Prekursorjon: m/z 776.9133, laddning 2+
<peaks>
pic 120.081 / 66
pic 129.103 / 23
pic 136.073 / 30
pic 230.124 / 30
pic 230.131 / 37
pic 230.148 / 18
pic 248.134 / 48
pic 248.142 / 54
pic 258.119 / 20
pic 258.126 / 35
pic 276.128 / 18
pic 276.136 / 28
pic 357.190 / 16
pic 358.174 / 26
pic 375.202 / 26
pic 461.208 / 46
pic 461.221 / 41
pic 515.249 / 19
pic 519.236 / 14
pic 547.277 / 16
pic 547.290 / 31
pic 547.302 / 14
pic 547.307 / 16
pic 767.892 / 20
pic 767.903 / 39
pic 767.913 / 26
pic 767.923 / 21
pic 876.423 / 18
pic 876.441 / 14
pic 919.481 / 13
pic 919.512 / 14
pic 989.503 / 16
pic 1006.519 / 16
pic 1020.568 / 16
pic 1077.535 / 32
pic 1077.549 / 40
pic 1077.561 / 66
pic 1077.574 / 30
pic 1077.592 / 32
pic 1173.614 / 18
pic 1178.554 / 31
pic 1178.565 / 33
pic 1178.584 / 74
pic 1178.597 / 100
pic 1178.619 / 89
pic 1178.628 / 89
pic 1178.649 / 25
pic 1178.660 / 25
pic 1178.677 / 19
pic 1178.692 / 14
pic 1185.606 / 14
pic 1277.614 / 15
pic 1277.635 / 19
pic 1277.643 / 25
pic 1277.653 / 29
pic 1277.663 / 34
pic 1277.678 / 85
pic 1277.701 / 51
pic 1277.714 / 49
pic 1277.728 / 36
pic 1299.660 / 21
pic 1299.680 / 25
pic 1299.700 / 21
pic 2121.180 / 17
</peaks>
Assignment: QFVTGTCRLPVGGFA
Probability correct: 90%
Other possibilities: none found
PTMs: none | Formula: C70H109N19O19S | Error: +16.3 ppm | Share of listed intensity explained: 26% | Bonds covered: 5 of 14 | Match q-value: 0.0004 | Order taken from the database: Q1-F2, G5-T6, C7-L9, P10-A15
Fragment ions:
y12 1178.597
immonium F 120.081
a2 248.142
y11 1077.549
b2-H2O 258.126
y13 1277.663
y6 547.290
b2 276.136
b3 375.202
b3-NH3 358.174
b13-NH3 1299.660
precursor-H2O++ 767.892
b3-H2O 357.190
b9 1006.519
b11-NH3 1185.606
y9 919.481

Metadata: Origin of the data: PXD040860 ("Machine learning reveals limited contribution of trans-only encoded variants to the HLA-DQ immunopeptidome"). This one is from Homo sapiens. Sample conditions: run type: fraction series; strain: IHW09060; material: HLA-homozygous B lymphoblastoid cells; medium: RPMI with 15% fetal bovine serum and sodium pyruvate; extract: HLA-DQ-bound peptides (SPVL3 antibody affinity eluate); fraction: RP-HPLC fraction 23. No protease was added before measurement. Which instrument? TripleTOF 5600.